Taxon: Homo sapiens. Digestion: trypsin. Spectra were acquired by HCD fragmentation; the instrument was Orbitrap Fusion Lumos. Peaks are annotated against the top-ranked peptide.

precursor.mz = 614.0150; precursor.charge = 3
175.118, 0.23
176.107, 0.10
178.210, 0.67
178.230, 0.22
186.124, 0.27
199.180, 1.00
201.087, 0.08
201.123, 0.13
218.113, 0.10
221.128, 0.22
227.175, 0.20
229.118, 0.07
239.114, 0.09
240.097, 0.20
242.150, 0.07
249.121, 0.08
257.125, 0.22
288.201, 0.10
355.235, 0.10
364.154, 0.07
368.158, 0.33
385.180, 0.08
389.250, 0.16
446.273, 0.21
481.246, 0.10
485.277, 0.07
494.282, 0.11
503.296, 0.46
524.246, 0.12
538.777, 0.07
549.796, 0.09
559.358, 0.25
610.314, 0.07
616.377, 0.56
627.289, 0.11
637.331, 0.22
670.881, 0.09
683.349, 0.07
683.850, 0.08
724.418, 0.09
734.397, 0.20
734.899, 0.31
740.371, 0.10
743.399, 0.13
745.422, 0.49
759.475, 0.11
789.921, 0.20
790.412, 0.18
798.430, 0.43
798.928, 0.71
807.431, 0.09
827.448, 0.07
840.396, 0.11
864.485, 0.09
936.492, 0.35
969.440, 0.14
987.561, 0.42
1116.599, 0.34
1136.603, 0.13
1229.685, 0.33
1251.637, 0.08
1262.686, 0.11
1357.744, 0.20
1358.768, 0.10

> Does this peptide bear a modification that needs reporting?
Yes, it bears a diglycine remnant of ubiquitin on K8.

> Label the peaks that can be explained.
y1 = 175.118, y2 = 288.201, y3 = 389.250, y4 = 503.296, y5 = 616.377, y6 = 745.422, y7 = 987.561, y7²⁺ = 494.282, y8 = 1116.599, y9 = 1229.685, y10 = 1357.744, y11²⁺ = 743.399, y12²⁺ = 807.431, b2 = 227.175, b3 = 355.235, y3-H2O²⁺ = 186.124, y4-H2O = 485.277, y8-H2O²⁺ = 549.796, y11-H2O²⁺ = 734.397, y11-NH3²⁺ = 734.899, y12-H2O²⁺ = 798.430, y12-NH3²⁺ = 798.928, a2 = 199.180, int. IQ = 242.150, int. QQ = 257.125, int. QQQ = 385.180

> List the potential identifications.
LIQQQLEK[GG]ELNTLR
Conf.: 0.99

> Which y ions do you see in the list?
y1, y2, y3, y4, y5, y6, y7, y8, y9, y10, y11 and y12.

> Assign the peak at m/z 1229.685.
The peak at m/z 1229.685 is assigned to y9, which represents the last 9 residues (LEKELNTLR), charge 1+.